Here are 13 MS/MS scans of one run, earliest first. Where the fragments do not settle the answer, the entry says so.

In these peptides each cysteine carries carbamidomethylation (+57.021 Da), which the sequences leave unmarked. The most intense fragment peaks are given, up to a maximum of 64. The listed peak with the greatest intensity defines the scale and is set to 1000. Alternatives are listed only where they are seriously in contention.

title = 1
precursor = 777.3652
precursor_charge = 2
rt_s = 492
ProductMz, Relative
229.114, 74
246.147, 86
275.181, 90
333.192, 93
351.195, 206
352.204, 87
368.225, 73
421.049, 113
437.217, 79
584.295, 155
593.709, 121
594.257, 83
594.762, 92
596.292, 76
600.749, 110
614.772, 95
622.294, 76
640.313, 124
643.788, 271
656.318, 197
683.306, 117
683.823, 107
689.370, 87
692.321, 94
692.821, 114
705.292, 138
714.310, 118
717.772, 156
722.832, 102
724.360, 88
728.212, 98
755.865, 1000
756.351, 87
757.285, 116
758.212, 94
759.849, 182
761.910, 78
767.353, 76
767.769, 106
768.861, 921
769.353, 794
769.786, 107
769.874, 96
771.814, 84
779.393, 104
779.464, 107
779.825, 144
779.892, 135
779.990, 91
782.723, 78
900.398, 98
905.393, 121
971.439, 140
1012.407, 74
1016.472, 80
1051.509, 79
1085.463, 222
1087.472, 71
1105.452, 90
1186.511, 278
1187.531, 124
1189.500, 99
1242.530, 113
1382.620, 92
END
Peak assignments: 768.861 (p-NH3²⁺), 1186.511 (y_10), 1085.463 (y_9), 351.195 (b_3-NH3), 656.318 (y_5), 584.295 (b_5), 683.306 (y_12-NH3²⁺), 1382.620 (y_12), 767.353 (b_7-NH3), 368.225 (b_3)
Peptide call: K(+43.01)PVTDAENCHLAR
Estimated probability: 35%
Runners-up: none in contention

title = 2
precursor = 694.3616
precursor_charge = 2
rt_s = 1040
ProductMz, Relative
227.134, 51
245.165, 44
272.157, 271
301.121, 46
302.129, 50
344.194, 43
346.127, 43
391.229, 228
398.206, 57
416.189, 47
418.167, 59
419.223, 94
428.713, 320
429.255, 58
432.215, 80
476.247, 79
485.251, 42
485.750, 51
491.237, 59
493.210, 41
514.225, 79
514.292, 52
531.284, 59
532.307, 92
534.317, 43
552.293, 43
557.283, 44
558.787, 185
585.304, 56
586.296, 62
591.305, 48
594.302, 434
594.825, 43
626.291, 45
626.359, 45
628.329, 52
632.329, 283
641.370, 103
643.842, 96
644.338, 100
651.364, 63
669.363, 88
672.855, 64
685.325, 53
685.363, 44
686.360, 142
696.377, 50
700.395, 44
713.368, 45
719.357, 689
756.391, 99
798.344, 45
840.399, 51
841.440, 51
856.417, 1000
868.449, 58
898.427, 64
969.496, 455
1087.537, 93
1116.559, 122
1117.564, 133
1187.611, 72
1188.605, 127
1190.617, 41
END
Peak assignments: 856.417 (y_7), 719.357 (y_6), 969.496 (y_8), 594.302 (y_10²⁺), 428.713 (y_7²⁺), 632.329 (y_5), 272.157 (b_3), 391.229 (a_4), 558.787 (y_9²⁺), 1117.564 (y_9 M+1), 1116.559 (y_9), 641.370 (a_6), 644.338 (y_11²⁺ M+1), 756.391 (b_7), 643.842 (y_11²⁺), 419.223 (b_4), 532.307 (b_5), 669.363 (b_6), 432.215 (y_3), 476.247 (y_8-H2O²⁺), 1187.611 (y_10), 651.364 (b_6-H2O), 531.284 (y_4), 585.304 (y_10-H2O²⁺), 514.292 (b_5-H2O), 485.750 (y_8²⁺ M+1), 685.363 (p-H2O²⁺), 485.251 (y_8²⁺)
Peptide call: TVAFLHSTVQER
Estimated probability: 99%
Runners-up: none in contention
Monoisotopic mass: 1386.7256 Da

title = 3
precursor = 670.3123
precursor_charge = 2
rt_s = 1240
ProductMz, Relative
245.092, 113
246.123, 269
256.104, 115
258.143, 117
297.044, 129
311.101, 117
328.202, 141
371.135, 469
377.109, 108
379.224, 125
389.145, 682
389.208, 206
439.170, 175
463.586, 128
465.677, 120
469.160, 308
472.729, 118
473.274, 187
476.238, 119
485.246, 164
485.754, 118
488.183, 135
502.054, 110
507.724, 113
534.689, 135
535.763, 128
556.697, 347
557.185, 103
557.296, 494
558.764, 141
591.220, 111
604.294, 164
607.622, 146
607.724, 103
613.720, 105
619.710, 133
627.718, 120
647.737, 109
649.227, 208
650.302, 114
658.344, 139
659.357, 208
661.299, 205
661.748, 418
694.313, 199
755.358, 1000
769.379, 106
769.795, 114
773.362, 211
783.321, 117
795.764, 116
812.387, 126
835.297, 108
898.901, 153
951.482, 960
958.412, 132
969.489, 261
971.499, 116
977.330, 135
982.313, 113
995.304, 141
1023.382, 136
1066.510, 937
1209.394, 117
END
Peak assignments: 755.358 (y_7), 951.482 (y_9), 1066.510 (y_10), 389.145 (b_3), 557.296 (y_5), 371.135 (b_3-H2O), 246.123 (a_2), 661.299 (p-H2O²⁺), 658.344 (y_6), 476.238 (y_9²⁺), 783.321 (b_7), 256.104 (b_2-H2O)
Peptide call: CLDPVD(-18.01)TPSPTR
Estimated probability: 35%
Runners-up: none in contention

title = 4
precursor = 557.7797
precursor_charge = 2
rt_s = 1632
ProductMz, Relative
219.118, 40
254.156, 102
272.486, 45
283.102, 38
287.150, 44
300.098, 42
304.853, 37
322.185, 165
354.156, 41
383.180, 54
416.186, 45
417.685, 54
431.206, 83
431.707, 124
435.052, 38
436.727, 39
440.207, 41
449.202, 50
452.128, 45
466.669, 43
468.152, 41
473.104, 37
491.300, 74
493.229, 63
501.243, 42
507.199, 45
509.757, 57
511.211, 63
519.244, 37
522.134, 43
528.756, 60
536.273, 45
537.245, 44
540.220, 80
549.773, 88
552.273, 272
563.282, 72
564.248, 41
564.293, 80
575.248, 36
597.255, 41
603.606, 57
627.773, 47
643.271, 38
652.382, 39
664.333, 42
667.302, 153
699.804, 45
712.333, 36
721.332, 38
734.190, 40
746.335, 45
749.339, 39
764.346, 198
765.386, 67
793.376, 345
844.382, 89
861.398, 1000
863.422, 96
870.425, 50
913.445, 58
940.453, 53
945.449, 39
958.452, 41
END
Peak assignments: 861.398 (y_7), 793.376 (b_7), 552.273 (y_4), 764.346 (y_6), 322.185 (y_2), 667.302 (y_5), 254.156 (b_2), 844.382 (y_7-NH3), 431.206 (y_7²⁺), 563.282 (b_5), 765.386 (a_7), 940.453 (b_8), 746.335 (y_6-H2O), 664.333 (b_6)
Peptide call: PRPPDTEFR
Estimated probability: 99%
Runners-up: none in contention
Monoisotopic mass: 1113.5567 Da

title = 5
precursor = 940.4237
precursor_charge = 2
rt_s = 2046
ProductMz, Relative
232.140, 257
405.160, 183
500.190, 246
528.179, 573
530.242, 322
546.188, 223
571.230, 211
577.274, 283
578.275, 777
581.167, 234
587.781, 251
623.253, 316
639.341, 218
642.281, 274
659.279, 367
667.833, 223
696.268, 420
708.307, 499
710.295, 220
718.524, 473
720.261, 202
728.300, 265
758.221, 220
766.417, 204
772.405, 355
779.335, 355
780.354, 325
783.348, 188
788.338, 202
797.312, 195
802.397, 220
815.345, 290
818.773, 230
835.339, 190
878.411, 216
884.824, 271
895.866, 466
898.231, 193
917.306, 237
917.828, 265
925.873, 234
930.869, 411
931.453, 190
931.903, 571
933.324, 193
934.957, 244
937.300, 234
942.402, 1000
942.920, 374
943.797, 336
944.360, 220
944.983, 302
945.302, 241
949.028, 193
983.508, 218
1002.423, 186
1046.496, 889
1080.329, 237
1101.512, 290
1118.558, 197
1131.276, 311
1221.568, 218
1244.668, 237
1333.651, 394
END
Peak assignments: 1046.496 (y_10), 578.275 (y_5 M+1), 528.179 (b_5-H2O), 708.307 (y_6), 1333.651 (y_13), 659.279 (b_6), 779.335 (y_7), 577.274 (y_5), 728.300 (b_7-H2O), 232.140 (y_2), 546.188 (b_5), 878.411 (y_8)
Peptide call: EEDATLSSPAVAMPTM(+15.99)GR via the M+1 peak
Estimated probability: 85%
Runners-up: none in contention
Monoisotopic mass: 1877.8499 Da

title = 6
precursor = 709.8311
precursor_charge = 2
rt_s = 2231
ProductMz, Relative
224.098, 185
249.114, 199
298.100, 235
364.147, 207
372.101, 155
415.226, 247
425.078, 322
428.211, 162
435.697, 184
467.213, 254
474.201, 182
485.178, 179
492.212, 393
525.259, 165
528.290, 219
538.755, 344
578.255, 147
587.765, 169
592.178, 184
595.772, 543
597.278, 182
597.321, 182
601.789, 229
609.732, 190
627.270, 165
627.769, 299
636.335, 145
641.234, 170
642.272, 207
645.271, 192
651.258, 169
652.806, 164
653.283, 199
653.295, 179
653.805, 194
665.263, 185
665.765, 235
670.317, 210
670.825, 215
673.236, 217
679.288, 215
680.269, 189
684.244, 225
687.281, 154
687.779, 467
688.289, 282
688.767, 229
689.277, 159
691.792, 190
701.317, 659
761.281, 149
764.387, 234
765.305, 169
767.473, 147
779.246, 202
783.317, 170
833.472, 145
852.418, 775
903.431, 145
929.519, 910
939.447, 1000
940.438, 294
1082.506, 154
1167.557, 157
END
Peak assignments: 939.447 (y_8), 852.418 (y_7), 701.317 (p-NH3²⁺), 595.772 (y_10²⁺), 538.755 (y_9²⁺), 364.147 (internal-SEF), 653.295 (y_11²⁺), 783.317 (b_7), 765.305 (b_7-H2O), 636.335 (y_5)
Peptide call: LDNHSSEFNVTR
Estimated probability: 99%
Runners-up: none in contention
Monoisotopic mass: 1417.6586 Da

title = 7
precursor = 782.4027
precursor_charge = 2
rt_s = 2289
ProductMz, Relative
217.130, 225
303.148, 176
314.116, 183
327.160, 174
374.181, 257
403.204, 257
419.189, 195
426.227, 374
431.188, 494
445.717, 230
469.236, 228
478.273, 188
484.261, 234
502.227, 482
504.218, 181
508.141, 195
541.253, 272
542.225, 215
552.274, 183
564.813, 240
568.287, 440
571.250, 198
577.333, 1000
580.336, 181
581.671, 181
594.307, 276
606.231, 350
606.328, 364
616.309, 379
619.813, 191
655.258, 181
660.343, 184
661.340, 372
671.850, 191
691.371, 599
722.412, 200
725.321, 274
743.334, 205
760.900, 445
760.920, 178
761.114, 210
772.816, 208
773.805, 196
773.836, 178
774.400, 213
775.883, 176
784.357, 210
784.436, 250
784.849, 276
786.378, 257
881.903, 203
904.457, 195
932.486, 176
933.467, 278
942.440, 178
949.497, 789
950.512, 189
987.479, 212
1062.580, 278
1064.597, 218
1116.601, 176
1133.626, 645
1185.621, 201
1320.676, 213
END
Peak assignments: 577.333 (y_5), 949.497 (y_8), 1133.626 (y_10), 691.371 (y_6), 431.188 (b_4), 502.227 (b_5), 1062.580 (y_9), 987.479 (b_9), 660.343 (y_12²⁺)
Peptide call: MLGEALSK(+43.01)NPGYIK
Estimated probability: 40%
Runners-up: none in contention

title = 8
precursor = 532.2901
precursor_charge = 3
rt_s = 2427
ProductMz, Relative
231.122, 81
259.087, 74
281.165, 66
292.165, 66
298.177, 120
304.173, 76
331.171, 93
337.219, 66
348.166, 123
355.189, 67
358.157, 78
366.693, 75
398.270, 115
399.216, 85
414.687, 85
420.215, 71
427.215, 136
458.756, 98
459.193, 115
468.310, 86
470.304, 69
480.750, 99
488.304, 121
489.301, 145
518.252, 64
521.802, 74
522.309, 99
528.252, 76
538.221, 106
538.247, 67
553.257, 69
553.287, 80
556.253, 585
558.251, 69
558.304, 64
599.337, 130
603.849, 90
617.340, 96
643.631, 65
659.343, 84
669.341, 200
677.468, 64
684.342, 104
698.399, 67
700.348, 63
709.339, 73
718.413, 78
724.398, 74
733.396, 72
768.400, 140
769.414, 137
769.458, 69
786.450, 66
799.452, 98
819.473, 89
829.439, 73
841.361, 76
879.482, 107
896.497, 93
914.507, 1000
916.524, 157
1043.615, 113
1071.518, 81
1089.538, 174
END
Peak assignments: 914.507 (y_8), 556.253 (internal-PTVEE), 1089.538 (b_9-H2O), 427.215 (internal-PTVE), 599.337 (y_5-H2O), 488.304 (y_4), 480.750 (b_8-H2O²⁺), 799.452 (y_7-H2O), 617.340 (y_5), 896.497 (y_8-H2O), 659.343 (y_11-NH3²⁺), 358.157 (internal-VEE), 521.802 (y_9²⁺), 724.398 (y_12²⁺), 553.257 (b_4), 698.399 (y_6-H2O), 518.252 (internal-EYKP)
Peptide call: FLEYKPTVEEIVK
Estimated probability: 90%
Runners-up: none in contention
Monoisotopic mass: 1593.8654 Da

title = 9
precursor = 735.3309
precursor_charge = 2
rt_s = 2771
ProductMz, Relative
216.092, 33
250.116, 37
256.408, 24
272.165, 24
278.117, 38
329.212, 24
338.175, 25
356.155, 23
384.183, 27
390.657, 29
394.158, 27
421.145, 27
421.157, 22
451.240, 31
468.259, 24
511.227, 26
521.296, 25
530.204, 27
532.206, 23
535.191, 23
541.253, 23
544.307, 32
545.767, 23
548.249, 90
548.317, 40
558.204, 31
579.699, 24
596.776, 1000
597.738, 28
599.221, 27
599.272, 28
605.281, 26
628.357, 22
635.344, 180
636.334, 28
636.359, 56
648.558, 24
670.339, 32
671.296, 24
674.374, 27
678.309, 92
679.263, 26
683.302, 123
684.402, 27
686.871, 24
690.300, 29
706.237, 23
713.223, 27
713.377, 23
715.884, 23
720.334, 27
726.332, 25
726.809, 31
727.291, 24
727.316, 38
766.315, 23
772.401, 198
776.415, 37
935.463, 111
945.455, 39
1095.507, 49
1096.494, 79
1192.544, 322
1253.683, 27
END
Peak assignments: 596.776 (y_9²⁺), 1192.544 (y_9), 772.401 (y_6), 635.344 (y_5), 935.463 (y_7), 678.309 (y_10²⁺), 548.249 (y_8²⁺), 548.317 (y_4), 727.316 (p-NH3²⁺ M+1), 250.116 (a_2), 558.204 (internal-PCYH), 726.809 (p-NH3²⁺), 535.191 (b_4)
Peptide call: NYPCYHSYLPR
Estimated probability: 99%
Runners-up: none in contention
Monoisotopic mass: 1468.6558 Da

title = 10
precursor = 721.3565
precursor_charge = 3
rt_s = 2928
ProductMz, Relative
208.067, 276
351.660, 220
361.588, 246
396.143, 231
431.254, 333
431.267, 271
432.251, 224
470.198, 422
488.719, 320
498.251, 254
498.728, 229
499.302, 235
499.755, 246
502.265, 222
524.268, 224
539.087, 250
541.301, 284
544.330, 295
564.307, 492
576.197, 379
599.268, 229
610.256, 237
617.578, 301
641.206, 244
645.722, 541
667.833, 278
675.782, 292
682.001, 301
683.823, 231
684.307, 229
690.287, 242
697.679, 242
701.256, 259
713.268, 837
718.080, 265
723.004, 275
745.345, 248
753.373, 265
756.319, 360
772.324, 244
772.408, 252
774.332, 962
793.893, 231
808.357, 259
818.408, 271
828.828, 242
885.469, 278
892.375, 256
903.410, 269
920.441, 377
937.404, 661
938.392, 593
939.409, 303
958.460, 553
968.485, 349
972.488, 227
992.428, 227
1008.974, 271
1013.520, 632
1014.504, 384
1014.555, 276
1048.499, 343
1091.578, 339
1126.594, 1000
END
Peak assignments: 1126.594 (y_10), 774.332 (b_8), 937.404 (b_9), 1013.520 (y_9), 958.460 (y_18-NH3²⁺), 756.319 (b_8-H2O), 885.469 (y_8), 431.267 (y_4), 793.893 (y_14-NH3²⁺)
Peptide call: TQGGSQTNYVLQT(-18.01)EELVANK
Estimated probability: 15%
Runners-up: TQGGSQTNYVLQTE(-18.01)ELVANK 10%; TQGGSQTNYVLQTEE(-18.01)LVANK 5%

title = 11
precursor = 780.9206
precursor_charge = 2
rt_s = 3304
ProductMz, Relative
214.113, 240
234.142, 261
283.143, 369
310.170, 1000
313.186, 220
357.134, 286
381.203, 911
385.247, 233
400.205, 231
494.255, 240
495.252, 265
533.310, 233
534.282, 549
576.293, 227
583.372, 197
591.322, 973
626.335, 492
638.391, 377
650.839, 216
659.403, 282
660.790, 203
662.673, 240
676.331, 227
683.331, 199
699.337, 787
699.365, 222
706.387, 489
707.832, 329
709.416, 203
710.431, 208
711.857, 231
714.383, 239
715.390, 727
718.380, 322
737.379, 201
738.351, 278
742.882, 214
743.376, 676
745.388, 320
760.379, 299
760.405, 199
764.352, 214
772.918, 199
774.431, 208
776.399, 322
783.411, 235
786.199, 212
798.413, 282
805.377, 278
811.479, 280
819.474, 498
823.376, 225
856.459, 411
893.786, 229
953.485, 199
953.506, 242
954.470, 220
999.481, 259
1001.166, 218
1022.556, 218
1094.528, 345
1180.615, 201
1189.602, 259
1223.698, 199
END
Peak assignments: 310.170 (y_2), 381.203 (y_3), 743.376 (b_6), 534.282 (b_9²⁺), 626.335 (b_11²⁺), 856.459 (b_7), 953.506 (b_8), 699.365 (b_12-NH3²⁺), 650.839 (y_11²⁺), 1180.615 (b_10)
Peptide call: FLNRPDLPNLAYK
Estimated probability: 55%
Runners-up: none in contention

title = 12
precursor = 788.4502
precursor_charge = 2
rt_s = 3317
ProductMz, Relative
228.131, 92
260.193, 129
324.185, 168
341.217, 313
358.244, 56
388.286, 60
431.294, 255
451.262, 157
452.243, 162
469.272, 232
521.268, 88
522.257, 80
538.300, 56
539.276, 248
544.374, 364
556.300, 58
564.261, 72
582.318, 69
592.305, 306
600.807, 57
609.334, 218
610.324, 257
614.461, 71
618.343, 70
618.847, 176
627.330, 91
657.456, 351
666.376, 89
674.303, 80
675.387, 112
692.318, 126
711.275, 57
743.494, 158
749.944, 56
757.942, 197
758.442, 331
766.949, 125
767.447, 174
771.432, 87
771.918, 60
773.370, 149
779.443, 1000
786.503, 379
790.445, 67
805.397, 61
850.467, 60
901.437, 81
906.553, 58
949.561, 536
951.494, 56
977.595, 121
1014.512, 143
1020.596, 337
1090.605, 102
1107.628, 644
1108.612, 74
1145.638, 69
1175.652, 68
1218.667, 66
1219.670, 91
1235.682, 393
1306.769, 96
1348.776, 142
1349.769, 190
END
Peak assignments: 779.443 (p-H2O²⁺), 1107.628 (y_9), 949.561 (y_7), 1235.682 (y_10), 786.503 (y_6), 544.374 (y_4), 657.456 (y_5), 1020.596 (y_8), 341.217 (b_3), 431.294 (y_3), 539.276 (b_5-NH3), 469.272 (b_4), 609.334 (b_6-H2O), 1349.769 (y_11 M+1), 324.185 (b_3-NH3), 452.243 (b_4-NH3), 451.262 (b_4-H2O), 773.370 (b_7-NH3), 1014.512 (b_9-H2O), 1348.776 (y_11), 260.193 (y_2), 1090.605 (y_9-NH3), 228.131 (b_2), 1219.670 (y_10-NH3 M+1), 627.330 (b_6), 666.376 (y_11-NH3²⁺), 901.437 (b_8-H2O), 618.343 (y_10²⁺), 1218.667 (y_10-NH3), 556.300 (b_5), 538.300 (b_5-H2O)
Peptide call: QVIQSAYEIIK(+43.01)LK
Estimated probability: 90%
Runners-up: none in contention
Monoisotopic mass: 1574.9032 Da

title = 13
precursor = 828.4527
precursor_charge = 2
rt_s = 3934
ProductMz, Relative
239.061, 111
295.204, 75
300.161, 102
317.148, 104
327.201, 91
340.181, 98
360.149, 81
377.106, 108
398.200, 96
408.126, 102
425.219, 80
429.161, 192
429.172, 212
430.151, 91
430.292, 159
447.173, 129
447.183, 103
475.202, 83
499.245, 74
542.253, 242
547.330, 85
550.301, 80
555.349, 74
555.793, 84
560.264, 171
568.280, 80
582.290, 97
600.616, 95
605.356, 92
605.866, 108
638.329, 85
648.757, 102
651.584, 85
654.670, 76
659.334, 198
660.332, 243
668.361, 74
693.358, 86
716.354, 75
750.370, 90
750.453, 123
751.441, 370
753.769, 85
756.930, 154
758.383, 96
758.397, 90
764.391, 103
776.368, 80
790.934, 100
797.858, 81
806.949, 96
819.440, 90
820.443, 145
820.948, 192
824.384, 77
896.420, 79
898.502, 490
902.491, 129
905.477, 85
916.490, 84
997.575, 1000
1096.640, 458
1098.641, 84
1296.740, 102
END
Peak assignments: 997.575 (y_9), 898.502 (y_8), 1096.640 (y_10), 751.441 (y_7), 542.253 (b_5-H2O), 429.172 (b_4-H2O), 659.334 (b_6), 560.264 (b_5), 430.292 (y_4), 447.183 (b_4), 1296.740 (y_12), 605.356 (y_11²⁺), 430.151 (b_4-NH3), 758.397 (b_7), 819.440 (p-H2O²⁺), 905.477 (b_8), 360.149 (b_3)
Peptide call: (+43.01)-TSQSLVVFPSHLLGK
Estimated probability: 35%
Runners-up: none in contention

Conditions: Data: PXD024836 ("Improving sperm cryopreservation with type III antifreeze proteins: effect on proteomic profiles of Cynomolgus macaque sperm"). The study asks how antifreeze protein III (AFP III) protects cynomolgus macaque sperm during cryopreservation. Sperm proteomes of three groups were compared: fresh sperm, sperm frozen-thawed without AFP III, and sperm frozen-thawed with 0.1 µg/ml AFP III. Conditions of this sample: organism: Macaca fascicularis; material: sperm. Cleavage enzyme: trypsin. Instrument = timsTOF Pro.